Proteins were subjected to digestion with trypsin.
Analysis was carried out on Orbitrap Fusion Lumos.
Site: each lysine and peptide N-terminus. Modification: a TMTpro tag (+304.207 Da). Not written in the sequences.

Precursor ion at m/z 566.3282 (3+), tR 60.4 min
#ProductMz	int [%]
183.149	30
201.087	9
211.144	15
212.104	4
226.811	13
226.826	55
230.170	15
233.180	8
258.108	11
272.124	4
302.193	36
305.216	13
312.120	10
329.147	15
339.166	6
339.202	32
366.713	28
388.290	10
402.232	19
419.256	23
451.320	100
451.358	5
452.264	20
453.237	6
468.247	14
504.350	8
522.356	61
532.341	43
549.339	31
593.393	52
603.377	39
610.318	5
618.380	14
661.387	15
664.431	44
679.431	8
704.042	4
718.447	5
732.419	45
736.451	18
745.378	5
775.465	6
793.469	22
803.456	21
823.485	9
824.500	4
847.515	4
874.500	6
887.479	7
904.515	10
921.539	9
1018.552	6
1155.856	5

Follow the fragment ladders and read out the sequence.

Precursor record: m/z 566.3282 | charge 3+ | neutral mass 1695.963 Da.

y ladder from the C-terminus, baseline water + proton = 19.018:
y1 451.320: +432.302 = K(+304.21)
y3 679.431: +228.111 = a mass that would fit D + L/I, or E + V, or M + P
y4 736.451: +57.020 = G
y5 823.485: +87.034 = S
The gap from the last y ion to the whole peptide (MH+) is 873.49, which corresponds to a gap, left open

From a start of one proton (1.007), the b ions read from the N-terminal end:
b1 419.256: +418.249 = N with the terminal +304.21
b2 532.341: +113.085 = L/I
b3 603.377: +71.036 = A
b4 732.419: +129.042 = E
b5 803.456: +71.037 = A
b6 874.500: +71.044 = A
b8 1018.552: +144.052 = a mass that would fit G + S
Whole peptide (MH+, less water) minus the last b ion: 660.41 = a gap, left open

The steps fix NLAEAASG<gap 228.111>K, where a mass stands for residues that they leave open. Any L could be I.

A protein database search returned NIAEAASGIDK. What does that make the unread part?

228.111: ID, 228.111 by calculation
Its calculated mass is 1695.965 Da, and the precursor gives 1695.963.

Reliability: almost certain
Assigned peaks:
* 272.124 = internal AEA
* 305.216 = intact tag
* 419.256 = b1
* 451.320 = y1
* 504.350 = a2
* 532.341 = b2
* 603.377 = b3
* 679.431 = y3
* 718.447 = y4-H2O
* 732.419 = b4
* 736.451 = y4
* 775.465 = a5
* 803.456 = b5
* 823.485 = y5
* 874.500 = b6
* 1018.552 = b8